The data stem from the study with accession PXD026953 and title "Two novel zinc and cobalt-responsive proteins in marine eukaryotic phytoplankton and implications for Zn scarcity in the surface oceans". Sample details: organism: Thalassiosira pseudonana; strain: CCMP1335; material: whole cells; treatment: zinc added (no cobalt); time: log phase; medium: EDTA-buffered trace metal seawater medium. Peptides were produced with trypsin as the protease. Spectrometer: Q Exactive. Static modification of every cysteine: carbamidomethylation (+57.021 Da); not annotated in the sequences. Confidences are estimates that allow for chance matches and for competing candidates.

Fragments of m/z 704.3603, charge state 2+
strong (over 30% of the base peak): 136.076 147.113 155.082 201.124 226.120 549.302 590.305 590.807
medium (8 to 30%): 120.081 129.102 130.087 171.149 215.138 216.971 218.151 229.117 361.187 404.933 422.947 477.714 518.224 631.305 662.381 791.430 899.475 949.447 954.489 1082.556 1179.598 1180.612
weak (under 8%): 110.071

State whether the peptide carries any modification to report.
No, there is none to report.

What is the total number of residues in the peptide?
It has 13 residues.

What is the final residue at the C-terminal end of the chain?
Lysine, i.e. K.

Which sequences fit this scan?
EVPGAYELPYAAK
Confidence in the match: firm

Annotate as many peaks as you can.
- y1, 147.113
- y2, 218.151
- y5, 549.302
- y6, 662.381
- y7, 791.430
- y8, 954.489
- y10, 1082.556
- y11, 1179.598
- y11^2, 590.305
- b2, 229.117
- y1-18, 129.102
- y1-17, 130.087
- a2, 201.124
- internal PG, 155.082
- internal PGA, 226.120
- internal PGAYE, 518.224
- internal PGAYEL, 631.305
- imm(Y), 136.076
- y11^2 13C, 590.807
- y11 13C, 1180.612

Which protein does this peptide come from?
6,7-dimethyl-8-ribityllumazine synthase (THAPSDRAFT_19311, B8BW28, Thalassiosira pseudonana), residues 47 to 59.

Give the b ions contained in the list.
b2.